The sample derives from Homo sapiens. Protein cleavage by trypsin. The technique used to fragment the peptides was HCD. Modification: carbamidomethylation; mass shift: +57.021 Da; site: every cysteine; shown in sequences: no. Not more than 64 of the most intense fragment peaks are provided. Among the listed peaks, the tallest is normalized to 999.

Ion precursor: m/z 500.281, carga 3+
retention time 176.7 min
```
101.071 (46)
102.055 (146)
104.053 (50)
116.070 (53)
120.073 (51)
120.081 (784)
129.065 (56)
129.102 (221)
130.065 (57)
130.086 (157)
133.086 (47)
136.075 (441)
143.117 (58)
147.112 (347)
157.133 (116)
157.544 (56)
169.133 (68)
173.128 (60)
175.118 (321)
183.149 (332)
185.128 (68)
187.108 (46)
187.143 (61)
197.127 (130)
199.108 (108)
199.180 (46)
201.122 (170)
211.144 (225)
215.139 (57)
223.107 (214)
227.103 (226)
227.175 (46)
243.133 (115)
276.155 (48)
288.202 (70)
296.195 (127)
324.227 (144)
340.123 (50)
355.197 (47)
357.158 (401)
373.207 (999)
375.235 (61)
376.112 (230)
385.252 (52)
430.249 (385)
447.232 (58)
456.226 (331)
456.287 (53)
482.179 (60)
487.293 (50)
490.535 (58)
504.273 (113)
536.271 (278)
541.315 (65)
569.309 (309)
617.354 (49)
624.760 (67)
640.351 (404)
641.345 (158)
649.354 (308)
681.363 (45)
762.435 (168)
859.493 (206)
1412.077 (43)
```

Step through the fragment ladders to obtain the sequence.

The precursor at m/z 500.281, charge 3+, has a neutral mass of 1497.821 Da.

y ions read from the C-terminal end; the starting point is water plus a proton (19.018):
y1 147.112: +128.094 = K
y2 276.155: +129.043 = E
y3 373.207: +97.052 = P
y4 536.271: +163.064 = Y
y5 649.354: +113.083 = L/I
y6 762.435: +113.081 = L/I
y7 859.493: +97.058 = P
From the final y ion to the full peptide (MH+): 639.34 = an unread stretch

From a start of one proton (1.007), the b ions read from the N-terminal end:
b? 357.158: +356.151 = an unread stretch
b? 456.226: +99.068 = V
b? 569.309: +113.083 = L/I
b? 640.351: +71.042 = A

Result: <gap 356.151>VLAPLLYPEK, incomplete where a mass is shown. Any L could be I.

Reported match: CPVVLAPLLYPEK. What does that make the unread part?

C[Carbamidomethyl]PV accounts for the 356.151 gap (calc. 356.152).
Calculated mass 1497.827 Da; observed 1497.821 Da.

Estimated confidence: 0.99
Fragment matches:
* 102.055 = imm. E
* 129.102 = y1-H2O
* 130.086 = y1-NH3
* 136.075 = imm. Y
* 147.112 = y1
* 157.133 = int. LA-CO
* 169.133 = int. PV-CO
* 183.149 = int. PL-CO
* 185.128 = int. LA
* 187.108 = y3++
* 197.127 = int. PV
* 199.108 = int. PE-CO
* 199.180 = int. LL-CO
* 211.144 = int. PL
* 227.103 = int. PE
* 227.175 = int. LL
* 276.155 = y2
* 296.195 = int. PVV
* 324.227 = int. PLL
* 355.197 = y3-H2O
* 357.158 = b3
* 373.207 = y3
* 430.249 = y7++
* 456.226 = b4
* 487.293 = int. PLLY
* 536.271 = y4
* 541.315 = a5
* 569.309 = b5
* 640.351 = b6
* 649.354 = y5
* 762.435 = y6
* 859.493 = y7